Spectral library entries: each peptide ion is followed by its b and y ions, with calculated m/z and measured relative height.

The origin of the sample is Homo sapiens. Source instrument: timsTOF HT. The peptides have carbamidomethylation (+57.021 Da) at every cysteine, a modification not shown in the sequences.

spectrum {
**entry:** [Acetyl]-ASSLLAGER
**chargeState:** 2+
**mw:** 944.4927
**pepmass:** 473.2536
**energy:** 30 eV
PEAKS
• 361.183   57 [y3]
• 432.220   26 [y4]
• 514.287   30 [b5]
• 545.304   100 [y5]
• 658.388   54 [y6]
• 745.420   48 [y7]
• 832.452   22 [y8]
}

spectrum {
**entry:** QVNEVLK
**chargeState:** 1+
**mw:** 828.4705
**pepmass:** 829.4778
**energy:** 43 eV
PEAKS
• 342.177   68 [b3]
• 359.265   100 [y3]
• 471.220   57 [b4]
• 488.308   81 [y4]
• 570.288   67 [b5]
• 683.372   60 [b6]
}

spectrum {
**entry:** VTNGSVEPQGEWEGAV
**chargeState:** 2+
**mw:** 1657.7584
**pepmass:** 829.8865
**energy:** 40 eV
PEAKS
• 372.188   46 [b4]
• 375.187   58 [y4]
• 459.220   66 [b5]
• 558.288   48 [b6]
• 561.267   56 [y5]
• 687.331   84 [b7]
• 690.309   14 [y6]
• 747.331   27 [y7]
• 875.389   12 [y8]
• 912.442   53 [b9]
• 969.464   27 [b10]
• 972.442   100 [y9]
• 1098.506   15 [b11]
• 1101.485   46 [y10]
• 1200.553   20 [y11]
• 1284.585   22 [b12]
• 1470.650   35 [b14]
}

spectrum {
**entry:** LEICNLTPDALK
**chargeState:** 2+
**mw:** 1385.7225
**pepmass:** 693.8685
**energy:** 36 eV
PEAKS
• 243.134   53 [b2]
• 446.261   54 [y4]
• 543.314   82 [y5]
• 630.292   73 [b5]
• 644.361   100 [y6]
• 743.376   36 [b6]
• 757.445   54 [y7]
• 871.488   59 [y8]
• 1031.519   34 [y9]
• 1056.503   45 [b9]
• 1144.603   54 [y10]
}

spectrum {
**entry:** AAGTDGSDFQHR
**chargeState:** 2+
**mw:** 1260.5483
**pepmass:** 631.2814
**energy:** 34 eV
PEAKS
• 200.103   90 [b3]
• 312.178   74 [y2]
• 440.236   90 [y3]
• 560.231   100 [b7]
• 587.305   86 [y4]
• 675.258   86 [b8]
• 702.332   34 [y5]
• 789.364   57 [y6]
• 822.326   75 [b9]
• 846.385   73 [y7]
• 961.412   50 [y8]
• 1062.460   87 [y9]
• 1119.481   42 [y10]
}

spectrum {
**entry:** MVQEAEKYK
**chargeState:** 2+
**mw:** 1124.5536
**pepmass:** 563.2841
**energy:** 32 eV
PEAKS
• 310.176   65 [y2]
• 438.271   38 [y3]
• 559.254   100 [b5]
• 567.314   42 [y4]
• 638.351   33 [y5]
• 767.393   43 [y6]
• 895.452   33 [y7]
• 994.520   69 [y8]
}

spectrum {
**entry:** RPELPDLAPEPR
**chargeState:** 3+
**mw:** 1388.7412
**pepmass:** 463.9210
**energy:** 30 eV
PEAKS
• 249.637   54 [y4^2]
• 272.172   100 [y2]
• 354.687   73 [b6^2]
• 383.204   37 [b3]
• 401.214   60 [y3]
• 496.288   84 [b4]
• 498.267   52 [y4]
• 569.304   55 [y5]
• 708.367   35 [b6]
• 797.415   64 [y7]
• 821.452   44 [b7]
• 894.468   36 [y8]
}

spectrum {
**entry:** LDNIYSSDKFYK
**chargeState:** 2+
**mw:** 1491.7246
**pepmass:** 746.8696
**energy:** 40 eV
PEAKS
• 343.161   98 [b3]
• 456.245   88 [b4]
• 457.245   100 [y3]
• 619.309   61 [b5]
• 700.366   40 [y5]
• 787.398   53 [y6]
• 874.430   51 [y7]
• 1037.494   70 [y8]
• 1150.578   55 [y9]
• 1183.563   87 [b10]
}

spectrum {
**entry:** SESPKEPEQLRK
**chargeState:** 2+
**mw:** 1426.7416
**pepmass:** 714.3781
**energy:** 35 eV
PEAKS
• 304.114   100 [b3]
• 529.262   38 [b5]
• 658.304   24 [b6]
• 770.452   24 [y6]
• 899.495   17 [y7]
• 1027.589   14 [y8]
• 1124.642   26 [y9]
}

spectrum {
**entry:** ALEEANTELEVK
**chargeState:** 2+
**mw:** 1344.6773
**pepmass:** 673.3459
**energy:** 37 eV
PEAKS
• 375.224   44 [y3]
• 443.214   55 [b4]
• 617.350   47 [y5]
• 718.398   59 [y6]
• 729.341   100 [b7]
• 832.441   81 [y7]
• 858.384   35 [b8]
• 903.478   71 [y8]
• 1032.521   47 [y9]
• 1161.563   87 [y10]
}